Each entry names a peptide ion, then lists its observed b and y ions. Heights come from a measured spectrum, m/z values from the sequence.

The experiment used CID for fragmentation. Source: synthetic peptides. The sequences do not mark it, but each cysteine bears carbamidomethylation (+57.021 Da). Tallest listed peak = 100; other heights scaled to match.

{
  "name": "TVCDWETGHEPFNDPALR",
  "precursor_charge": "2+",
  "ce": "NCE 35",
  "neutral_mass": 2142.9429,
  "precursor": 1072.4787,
  "productMz": [456.293, 571.320, 598.296, 677.331, 685.363, 741.852, 791.303, 832.431, 834.892, 892.351, 929.484, 949.372, 972.421, 1021.955, 1058.526, 1086.431, 1195.585, 1215.474, 1252.607, 1353.655, 1459.595, 1482.697, 1573.638, 1668.776, 1688.665, 1969.839],
  "y": [100, 5, 2, 2, 3, 2, 2, 3, 18, 5, 92, 3, 20, 1, 25, 17, 12, 62, 17, 21, 3, 7, 4, 2, 67, 4],
  "label": ["y4+", "y5+", "y10++", "y12++", "y6+", "y13++", "b6+", "y7+", "y14++", "b7+", "y8+", "b8+", "y16++", "y17++", "y9+", "b9+", "y10+", "b10+", "y11+", "y12+", "b12+", "y13+", "b13+", "y14+", "b14+", "b17+"]
}

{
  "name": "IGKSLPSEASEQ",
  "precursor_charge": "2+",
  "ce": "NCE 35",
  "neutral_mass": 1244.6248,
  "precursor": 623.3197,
  "productMz": [276.119, 299.208, 342.208, 363.151, 386.240, 406.729, 434.188, 442.248, 485.764, 499.324, 538.267, 550.285, 563.231, 566.778, 596.377, 650.263, 683.409, 747.316, 812.451, 860.400, 883.488, 947.432, 970.520, 1075.527, 1099.563, 1132.548],
  "y": [8, 5, 1, 5, 8, 2, 10, 3, 7, 64, 5, 23, 11, 45, 27, 7, 6, 100, 22, 14, 16, 4, 34, 1, 59, 4],
  "label": ["y2+", "b3+", "b7++", "y3+", "b4+", "b8++", "y4+", "b9++", "b10++", "b5+", "y10++", "b11++", "y5+", "y11++", "b6+", "y6+", "b7+", "y7+", "b8+", "y8+", "b9+", "y9+", "b10+", "y10+", "b11+", "y11+"]
}

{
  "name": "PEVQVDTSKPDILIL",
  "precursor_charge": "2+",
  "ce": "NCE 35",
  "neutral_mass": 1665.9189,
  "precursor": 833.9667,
  "productMz": [245.186, 326.171, 358.270, 454.230, 471.354, 492.753, 500.308, 541.280, 553.298, 557.821, 586.381, 598.793, 607.356, 655.335, 668.325, 671.385, 683.434, 711.877, 720.919, 768.419, 769.373, 785.440, 811.529, 856.405, 898.561, 984.500, 999.608, 1081.552, 1114.635, 1196.579, 1213.704, 1309.663, 1341.762, 1422.747, 1440.831],
  "y": [2, 22, 2, 22, 2, 1, 2, 4, 50, 2, 2, 8, 2, 18, 48, 4, 23, 61, 13, 100, 39, 4, 17, 33, 8, 54, 13, 4, 29, 10, 13, 19, 7, 16, 5],
  "label": ["y2+", "b3+", "y3+", "b4+", "y4+", "b9++", "y9++", "b10++", "b5+", "y10++", "y5+", "b11++", "y11++", "b12++", "b6+", "y12++", "y6+", "b13++", "y13++", "b14++", "b7+", "y14++", "y7+", "b8+", "y8+", "b9+", "y9+", "b10+", "y10+", "b11+", "y11+", "b12+", "y12+", "b13+", "y13+"]
}

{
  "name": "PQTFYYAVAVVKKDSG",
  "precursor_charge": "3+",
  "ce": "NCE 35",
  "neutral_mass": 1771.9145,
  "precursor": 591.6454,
  "productMz": [226.119, 317.182, 327.166, 366.716, 402.235, 406.193, 451.769, 474.235, 487.287, 534.288, 568.819, 633.357, 637.298, 650.351, 684.372, 723.885, 732.425, 748.419, 774.409, 800.361, 803.462, 805.932, 838.438, 849.448, 871.398, 902.531, 970.467, 973.568, 1041.504],
  "y": [9, 2, 3, 4, 8, 4, 5, 2, 4, 12, 6, 14, 3, 10, 2, 18, 14, 3, 100, 9, 14, 4, 17, 2, 10, 3, 3, 2, 3],
  "label": ["b2+", "y6++", "b3+", "y7++", "y8++", "y4+", "y9++", "b4+", "y10++", "y5+", "y11++", "y6+", "b5+", "y12++", "b12++", "y13++", "y7+", "b13++", "y14++", "b6+", "y8+", "b14++", "y15++", "b15++", "b7+", "y9+", "b8+", "y10+", "b9+"]
}

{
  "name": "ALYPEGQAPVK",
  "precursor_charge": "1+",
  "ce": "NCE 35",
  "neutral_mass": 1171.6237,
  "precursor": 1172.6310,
  "productMz": [343.234, 414.271, 542.330, 599.351, 631.309, 728.394, 759.367, 825.446, 830.404, 927.457, 988.510, 1026.526, 1101.594],
  "y": [4, 13, 3, 35, 2, 3, 8, 100, 35, 1, 35, 10, 2],
  "label": ["y3+", "y4+", "y5+", "y6+", "b6+", "y7+", "b7+", "y8+", "b8+", "b9+", "y9+", "b10+", "y10+"]
}

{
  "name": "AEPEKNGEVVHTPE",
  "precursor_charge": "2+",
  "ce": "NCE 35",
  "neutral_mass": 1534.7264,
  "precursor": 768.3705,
  "productMz": [346.161, 483.220, 555.277, 582.288, 595.794, 668.331, 669.320, 681.357, 732.852, 855.384, 867.421, 954.453, 981.464, 1053.521, 1109.559, 1190.580, 1335.654],
  "y": [14, 6, 4, 3, 3, 100, 15, 5, 5, 3, 4, 1, 8, 7, 3, 22, 3],
  "label": ["y3+", "y4+", "b5+", "y5+", "b11++", "y12++", "b6+", "y6+", "y13++", "b8+", "y8+", "b9+", "y9+", "b10+", "y10+", "b11+", "y12+"]
}

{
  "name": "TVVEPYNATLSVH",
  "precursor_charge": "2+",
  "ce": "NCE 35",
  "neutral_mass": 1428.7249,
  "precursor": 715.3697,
  "productMz": [255.145, 300.192, 342.177, 429.234, 455.261, 501.256, 526.287, 556.309, 565.777, 615.312, 627.346, 689.350, 741.389, 803.393, 874.430, 904.452, 1001.505, 1088.562, 1130.548, 1229.616],
  "y": [1, 9, 4, 20, 2, 33, 1, 6, 7, 38, 3, 2, 4, 1, 2, 2, 100, 5, 24, 20],
  "label": ["y2+", "b3+", "y3+", "b4+", "y4+", "y9++", "b5+", "y5+", "y10++", "y11++", "y6+", "b6+", "y7+", "b7+", "b8+", "y8+", "y9+", "b10+", "y10+", "y11+"]
}

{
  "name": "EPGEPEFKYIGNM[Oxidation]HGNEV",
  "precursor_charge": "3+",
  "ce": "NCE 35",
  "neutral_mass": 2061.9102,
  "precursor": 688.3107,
  "productMz": [493.722, 639.262, 712.835, 816.331, 825.883, 873.352, 918.915],
  "y": [2, 4, 7, 4, 100, 14, 5],
  "label": ["y9++", "b6+", "y12++", "y7+", "y14++", "y8+", "y16++"]
}

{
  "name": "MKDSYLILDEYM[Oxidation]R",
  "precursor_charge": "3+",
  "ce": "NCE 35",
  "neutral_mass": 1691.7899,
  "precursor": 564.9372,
  "productMz": [175.119, 260.143, 307.634, 322.154, 365.147, 369.678, 375.170, 421.689, 426.220, 462.202, 478.231, 482.762, 485.218, 534.773, 540.276, 604.797, 614.260, 616.305, 625.265, 686.329, 717.334, 729.287, 738.349, 759.846, 781.382, 842.371, 851.433, 955.455, 964.517, 1079.544],
  "y": [3, 4, 1, 7, 11, 5, 1, 62, 37, 1, 18, 53, 29, 3, 22, 15, 24, 2, 4, 6, 11, 100, 33, 14, 6, 46, 63, 4, 7, 1],
  "label": ["y1+", "b2+", "y4++", "y2+", "y5++", "b6++", "b3+", "y6++", "b7++", "b4+", "y7++", "b8++", "y3+", "y8++", "b9++", "b10++", "y4+", "y9++", "b5+", "b11++", "y11++", "y5+", "b6+", "b12++", "y12++", "y6+", "b7+", "y7+", "b8+", "b9+"]
}